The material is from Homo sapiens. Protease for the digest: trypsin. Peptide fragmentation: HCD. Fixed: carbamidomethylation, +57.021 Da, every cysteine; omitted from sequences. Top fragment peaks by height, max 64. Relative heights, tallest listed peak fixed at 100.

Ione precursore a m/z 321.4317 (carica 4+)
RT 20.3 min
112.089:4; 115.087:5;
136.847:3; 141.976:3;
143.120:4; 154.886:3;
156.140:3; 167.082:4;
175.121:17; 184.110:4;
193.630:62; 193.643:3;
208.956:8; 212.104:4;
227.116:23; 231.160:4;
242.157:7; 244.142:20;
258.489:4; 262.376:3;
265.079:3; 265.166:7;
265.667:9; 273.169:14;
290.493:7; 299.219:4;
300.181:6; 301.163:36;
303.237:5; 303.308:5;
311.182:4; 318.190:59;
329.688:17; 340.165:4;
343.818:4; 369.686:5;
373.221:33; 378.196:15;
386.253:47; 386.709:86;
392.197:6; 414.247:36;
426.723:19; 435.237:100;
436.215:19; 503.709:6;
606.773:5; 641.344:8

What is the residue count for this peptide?
It has 11 residues.

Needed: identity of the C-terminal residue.
R, that is, arginine.

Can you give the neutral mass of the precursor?
1281.698 Da, obtained as 4 × (m/z − 1.00728).

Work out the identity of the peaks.
175.121 y1+ +R, 373.221 y3+ +PT, 265.166 y4++ +R, 329.688 y5++ +E, 386.709 y6++ +N, 435.237 y7++ +P, 290.493 y7+++, 244.142 b2+ +SR, 301.163 b3+ +G, 414.247 b4+ +I, 641.344 y5-NH3+, 378.196 y6-NH3++, 426.723 y7-NH3++, 227.116 b2-NH3+, 273.169 a3+, 386.253 a4+, 184.110 internal-PN-CO, 212.104 internal-PN, 112.089 imm(R-NH3)

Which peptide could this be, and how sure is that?
SRGIPNERPTR
Match confidence: 0.99

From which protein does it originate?
Enhancer of mRNA-decapping protein 3 (EDC3, Q96F86), residues 233 to 243.

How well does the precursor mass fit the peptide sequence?
Compared with the calculated m/z (321.4298), the error amounts to +5.8 ppm.

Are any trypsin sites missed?
Missed after R2; count 1.